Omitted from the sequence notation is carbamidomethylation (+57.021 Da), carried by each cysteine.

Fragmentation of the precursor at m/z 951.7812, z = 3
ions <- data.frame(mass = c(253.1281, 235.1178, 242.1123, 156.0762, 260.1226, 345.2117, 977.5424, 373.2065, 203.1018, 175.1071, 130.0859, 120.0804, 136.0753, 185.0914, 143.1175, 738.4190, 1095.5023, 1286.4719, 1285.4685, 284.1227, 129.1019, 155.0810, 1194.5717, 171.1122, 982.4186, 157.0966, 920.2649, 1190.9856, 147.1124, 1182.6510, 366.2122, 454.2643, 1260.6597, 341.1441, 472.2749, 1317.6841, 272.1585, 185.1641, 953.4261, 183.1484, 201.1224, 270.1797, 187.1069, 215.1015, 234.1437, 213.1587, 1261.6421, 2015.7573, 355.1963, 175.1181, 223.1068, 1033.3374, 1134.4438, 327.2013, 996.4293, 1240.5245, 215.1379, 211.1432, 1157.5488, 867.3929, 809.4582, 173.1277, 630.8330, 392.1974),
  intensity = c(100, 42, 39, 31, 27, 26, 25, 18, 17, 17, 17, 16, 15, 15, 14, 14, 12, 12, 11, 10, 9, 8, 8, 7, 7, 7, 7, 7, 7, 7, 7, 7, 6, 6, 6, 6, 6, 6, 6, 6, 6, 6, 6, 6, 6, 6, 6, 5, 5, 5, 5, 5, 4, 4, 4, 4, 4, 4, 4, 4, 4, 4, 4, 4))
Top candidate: DVVM[+15.9949]TDTSITEEQAGPGEPAAPFFISK (confidence 0.90)
Mods: oxidation on M4
Chemical formula: C125H193N29O45S
Monoisotopic mass: 2852.3426 Da
Precursor mass error: -7.3 ppm
Organism: Mus musculus
Order taken from the database: D1-V2, V3-A14, P16-E18, P19-A20, P22-I25
Annotated peaks:
| m/z | ion |
|---|---|
| 120.0804 | F immonium |
| 129.1019 | y1-H2O |
| 130.0859 | y1-NH3 |
| 147.1124 | y1 |
| 187.1069 | a2 |
| 215.1015 | b2 |
| 234.1437 | y2 |
| 630.8330 | y12^2+ |
| 738.4190 | y6 |
| 809.4582 | y7 |
| 977.5424 | y9 |
| 1260.6597 | y12 |
| 1317.6841 | y13 |

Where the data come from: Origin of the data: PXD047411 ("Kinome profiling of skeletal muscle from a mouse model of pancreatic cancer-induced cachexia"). Species of origin: Mus musculus. Digestion was done with trypsin. MS2 spectra: HCD, acquired on Q Exactive HF.